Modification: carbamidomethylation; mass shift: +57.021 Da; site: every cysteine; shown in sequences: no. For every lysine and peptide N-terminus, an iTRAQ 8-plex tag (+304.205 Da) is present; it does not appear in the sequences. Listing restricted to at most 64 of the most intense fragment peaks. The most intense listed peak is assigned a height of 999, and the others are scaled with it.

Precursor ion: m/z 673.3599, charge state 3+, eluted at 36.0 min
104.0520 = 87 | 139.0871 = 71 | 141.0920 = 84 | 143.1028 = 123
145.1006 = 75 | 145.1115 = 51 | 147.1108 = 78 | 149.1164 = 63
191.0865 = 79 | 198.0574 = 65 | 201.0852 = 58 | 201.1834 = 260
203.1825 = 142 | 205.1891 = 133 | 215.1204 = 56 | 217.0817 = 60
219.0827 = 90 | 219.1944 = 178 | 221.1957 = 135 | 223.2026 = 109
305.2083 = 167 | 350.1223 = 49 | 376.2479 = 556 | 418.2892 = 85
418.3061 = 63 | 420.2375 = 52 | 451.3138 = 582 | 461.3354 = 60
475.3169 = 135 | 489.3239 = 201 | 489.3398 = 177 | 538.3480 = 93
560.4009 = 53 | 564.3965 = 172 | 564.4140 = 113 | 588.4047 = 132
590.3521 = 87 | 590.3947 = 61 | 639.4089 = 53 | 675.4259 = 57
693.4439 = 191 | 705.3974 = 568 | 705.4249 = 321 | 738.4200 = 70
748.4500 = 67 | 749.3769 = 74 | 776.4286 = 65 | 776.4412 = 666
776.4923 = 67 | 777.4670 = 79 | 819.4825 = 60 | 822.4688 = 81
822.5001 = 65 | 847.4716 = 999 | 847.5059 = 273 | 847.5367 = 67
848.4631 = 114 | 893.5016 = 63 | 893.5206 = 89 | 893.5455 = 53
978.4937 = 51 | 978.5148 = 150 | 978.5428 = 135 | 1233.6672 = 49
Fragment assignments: y1 +K at 451.3138, y2 +L at 564.3965, y3 +E at 693.4439, y4 +E at 822.5001, y5 +A at 893.5206, b1 +A at 376.2479, b2 +I at 489.3398, b4 +TD at 705.3974, b5 +A at 776.4412, b6 +A at 847.4716, b7 +M at 978.5148, y3-H2O at 675.4259, a2 at 461.3354, a5 at 748.4500, a6 at 819.4825, int(AE) at 201.0852, int(TD) at 217.0817, imm(M) at 104.0520, whole tag at 305.2083
Match: AITDAAMM(+15.99)AEELK (high)
Modifications: oxidation on M8; Molecular formula: C72[13C]14H148N20[15N]2O28S2; Monoisotopic mass: 2017.0685 Da; Mass error: -5.3 ppm; Intensity explained: 52%; Backbone bonds with an ion: 11 of 12; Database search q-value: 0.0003; Neutral mass: 2017.058 Da; Order not shown by the fragments: T3-D4

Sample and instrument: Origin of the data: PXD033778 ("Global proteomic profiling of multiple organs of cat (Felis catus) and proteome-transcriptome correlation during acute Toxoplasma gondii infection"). The sample was sourced from Felis catus. The sample: time: 7 days post-infection. The proteins had been digested by trypsin. MS/MS acquired on TripleTOF 5600.